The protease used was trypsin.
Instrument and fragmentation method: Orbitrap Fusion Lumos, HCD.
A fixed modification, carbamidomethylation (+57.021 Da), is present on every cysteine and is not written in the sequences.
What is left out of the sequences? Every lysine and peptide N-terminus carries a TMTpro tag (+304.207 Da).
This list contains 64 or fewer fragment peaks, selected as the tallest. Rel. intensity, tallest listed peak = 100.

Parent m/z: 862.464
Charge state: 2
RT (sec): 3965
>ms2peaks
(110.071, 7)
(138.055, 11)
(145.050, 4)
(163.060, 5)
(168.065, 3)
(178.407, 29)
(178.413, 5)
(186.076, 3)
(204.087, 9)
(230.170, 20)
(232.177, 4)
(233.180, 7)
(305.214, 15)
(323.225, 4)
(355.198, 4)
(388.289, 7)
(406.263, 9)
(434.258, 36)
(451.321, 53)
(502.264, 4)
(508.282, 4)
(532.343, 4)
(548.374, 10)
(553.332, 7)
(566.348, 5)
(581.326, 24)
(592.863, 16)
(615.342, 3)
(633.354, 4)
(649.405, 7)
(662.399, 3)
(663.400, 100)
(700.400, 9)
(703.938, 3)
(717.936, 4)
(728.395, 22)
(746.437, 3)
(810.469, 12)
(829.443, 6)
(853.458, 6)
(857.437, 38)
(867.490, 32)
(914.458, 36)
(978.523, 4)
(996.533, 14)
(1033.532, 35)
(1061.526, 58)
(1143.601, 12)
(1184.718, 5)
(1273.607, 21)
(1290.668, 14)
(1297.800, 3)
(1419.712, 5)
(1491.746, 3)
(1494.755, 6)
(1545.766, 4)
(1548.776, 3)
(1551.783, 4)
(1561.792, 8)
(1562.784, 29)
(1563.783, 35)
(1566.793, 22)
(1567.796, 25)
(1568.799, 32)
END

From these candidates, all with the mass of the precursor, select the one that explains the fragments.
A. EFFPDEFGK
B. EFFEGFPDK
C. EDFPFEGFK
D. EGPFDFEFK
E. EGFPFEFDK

Best fit: B
Match counts for b and y ions: 8 for A, 15 for B, 4 for C, 4 for D and 5 for E.

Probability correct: 0.99
Ions assigned: 305.21 tag ion | 406.26 a(1) | 434.26 b(1) | 451.32 y(1) | 553.33 a(2) | 566.35 y(2) | 581.33 b(2) | 663.40 y(3) | 700.40 a(3) | 728.40 b(3) | 810.47 y(4) | 829.44 a(4) | 853.46 p-H2O 2+ | 857.44 b(4) | 867.49 y(5) | 914.46 b(5) | 978.52 y(6)-H2O | 996.53 y(6) | 1033.53 a(6) | 1061.53 b(6) | 1143.60 y(7) | 1273.61 b(8) | 1290.67 y(8)